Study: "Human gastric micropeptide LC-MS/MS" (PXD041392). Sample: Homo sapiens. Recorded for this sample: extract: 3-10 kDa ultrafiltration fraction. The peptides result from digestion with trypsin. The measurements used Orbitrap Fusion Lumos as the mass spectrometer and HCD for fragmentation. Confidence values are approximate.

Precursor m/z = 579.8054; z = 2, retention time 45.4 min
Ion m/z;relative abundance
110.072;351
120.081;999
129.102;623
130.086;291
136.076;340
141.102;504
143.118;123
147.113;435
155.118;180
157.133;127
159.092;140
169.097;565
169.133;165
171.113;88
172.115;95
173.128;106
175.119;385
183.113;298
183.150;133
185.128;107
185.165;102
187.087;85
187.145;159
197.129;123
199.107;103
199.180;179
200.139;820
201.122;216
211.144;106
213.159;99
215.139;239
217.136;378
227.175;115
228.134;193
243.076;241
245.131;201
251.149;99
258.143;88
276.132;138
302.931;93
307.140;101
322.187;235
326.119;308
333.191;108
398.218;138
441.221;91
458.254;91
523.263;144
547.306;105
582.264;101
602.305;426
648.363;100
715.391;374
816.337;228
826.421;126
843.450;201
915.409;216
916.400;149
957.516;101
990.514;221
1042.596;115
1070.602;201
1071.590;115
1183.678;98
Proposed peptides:
#1 (+26.02)-AAFQLGSPWR	0.80
Interpreted peaks:
immonium F: 120.081
a(2): 141.102
immonium W: 159.092
b(2): 169.097
y(1): 175.119
int. LGS: 258.143
y(3)-NH3: 441.221
y(3): 458.254
y(5): 602.305
y(6): 715.391
y(7)-NH3: 826.421
y(7): 843.450
y(8): 990.514